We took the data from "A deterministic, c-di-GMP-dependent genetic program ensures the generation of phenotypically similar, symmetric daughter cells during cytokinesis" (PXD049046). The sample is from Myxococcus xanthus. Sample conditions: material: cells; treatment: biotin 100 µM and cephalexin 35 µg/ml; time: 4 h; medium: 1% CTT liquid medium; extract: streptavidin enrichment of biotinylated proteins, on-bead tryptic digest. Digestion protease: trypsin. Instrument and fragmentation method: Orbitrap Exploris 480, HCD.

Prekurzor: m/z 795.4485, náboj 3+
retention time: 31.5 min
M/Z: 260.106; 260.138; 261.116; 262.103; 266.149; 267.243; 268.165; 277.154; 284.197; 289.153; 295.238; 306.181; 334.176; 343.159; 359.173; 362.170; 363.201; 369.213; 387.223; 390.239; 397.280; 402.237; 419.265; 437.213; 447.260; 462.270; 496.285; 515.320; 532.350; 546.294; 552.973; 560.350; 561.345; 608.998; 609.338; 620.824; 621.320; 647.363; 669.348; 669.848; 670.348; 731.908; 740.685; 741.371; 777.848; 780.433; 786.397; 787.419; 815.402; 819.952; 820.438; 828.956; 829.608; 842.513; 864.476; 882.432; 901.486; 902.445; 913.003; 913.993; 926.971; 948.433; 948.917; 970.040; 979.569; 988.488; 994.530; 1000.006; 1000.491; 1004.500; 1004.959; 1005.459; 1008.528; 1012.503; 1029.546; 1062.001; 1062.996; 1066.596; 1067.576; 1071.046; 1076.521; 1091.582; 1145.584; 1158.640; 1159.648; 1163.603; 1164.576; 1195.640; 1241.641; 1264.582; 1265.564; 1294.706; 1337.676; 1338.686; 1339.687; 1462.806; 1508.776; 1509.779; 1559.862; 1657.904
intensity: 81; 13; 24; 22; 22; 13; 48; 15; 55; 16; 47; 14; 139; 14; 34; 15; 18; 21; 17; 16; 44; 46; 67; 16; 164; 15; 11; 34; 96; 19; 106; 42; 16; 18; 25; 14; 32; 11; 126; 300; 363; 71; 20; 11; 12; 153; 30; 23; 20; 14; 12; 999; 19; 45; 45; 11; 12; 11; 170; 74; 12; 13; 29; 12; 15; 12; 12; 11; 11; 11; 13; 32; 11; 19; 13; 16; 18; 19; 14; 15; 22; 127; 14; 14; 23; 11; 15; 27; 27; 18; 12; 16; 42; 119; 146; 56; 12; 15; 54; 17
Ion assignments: int(PAP) = 266.149, int(GLP) = 268.165, int(LYG) = 334.176, int(PAPP) = 363.201, b3 = 390.239, a4 = 419.265, b4 = 447.260, int(PPPAV) = 462.270, a5 = 532.350, b5 = 560.350, y14^2+ = 731.908, y15^2+ = 780.433, y16-H2O^2+ = 819.952, b16^2+ = 820.438, y16^2+ = 828.956, y8 = 842.513, y17^2+ = 864.476, y18^2+ = 913.003, y9 = 979.569, y10 = 1066.596, y11 = 1195.640, y12 = 1294.706, y14 = 1462.806, y15 = 1559.862
Best candidate: LLYGLPAPPPAVESHPLTVGSLR
ID confidence: 99%
Molecular formula: C111H178N28O30; Theoretical neutral mass: 2383.3264 Da; Precursor error: -1.1 ppm; Bond coverage: 13 of 22; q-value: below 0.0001; Protein: Encapsulin nanocompartment cargo protein EncB (encB, Q1D6H3); Observed mass: 2383.324 Da; Residues the ladder does not order: L1-Y3, P10-A11, L17-R23